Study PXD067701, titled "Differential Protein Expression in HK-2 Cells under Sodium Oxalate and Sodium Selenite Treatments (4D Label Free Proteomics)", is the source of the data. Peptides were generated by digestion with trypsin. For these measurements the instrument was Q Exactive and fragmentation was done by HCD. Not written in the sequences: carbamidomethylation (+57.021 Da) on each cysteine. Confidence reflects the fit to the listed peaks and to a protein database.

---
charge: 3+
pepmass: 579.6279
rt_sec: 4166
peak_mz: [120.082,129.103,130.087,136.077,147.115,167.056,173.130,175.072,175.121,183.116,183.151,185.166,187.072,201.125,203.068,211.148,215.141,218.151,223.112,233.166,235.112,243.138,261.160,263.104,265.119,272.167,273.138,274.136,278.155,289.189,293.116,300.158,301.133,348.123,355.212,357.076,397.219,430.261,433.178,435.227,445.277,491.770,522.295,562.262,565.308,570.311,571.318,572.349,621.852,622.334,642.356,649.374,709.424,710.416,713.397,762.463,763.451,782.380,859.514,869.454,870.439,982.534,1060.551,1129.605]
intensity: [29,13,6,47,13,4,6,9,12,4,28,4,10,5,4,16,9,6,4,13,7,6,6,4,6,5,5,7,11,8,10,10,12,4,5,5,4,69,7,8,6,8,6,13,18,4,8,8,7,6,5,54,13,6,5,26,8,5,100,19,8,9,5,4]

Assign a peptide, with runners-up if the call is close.
DSYEIFICHANVIR
Probability correct: 99%

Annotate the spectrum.
120.08	imm. F
136.08	imm. Y
175.07	a_2
175.12	y_1
203.07	b_2
348.12	b_3-H2O
355.21	y_6 2+
435.23	y_7 2+
491.77	y_8 2+
565.31	y_9 2+
572.35	y_5
621.85	y_10 2+
709.42	y_6
869.45	y_7
982.53	y_8
1129.61	y_9

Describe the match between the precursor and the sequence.
Computed m/z 579.6190, giving +15.3 ppm error.

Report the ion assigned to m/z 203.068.
The signal at m/z 203.068 corresponds to b_2, namely the first 2 residues (DS), charge 1+.

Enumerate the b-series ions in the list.
b2.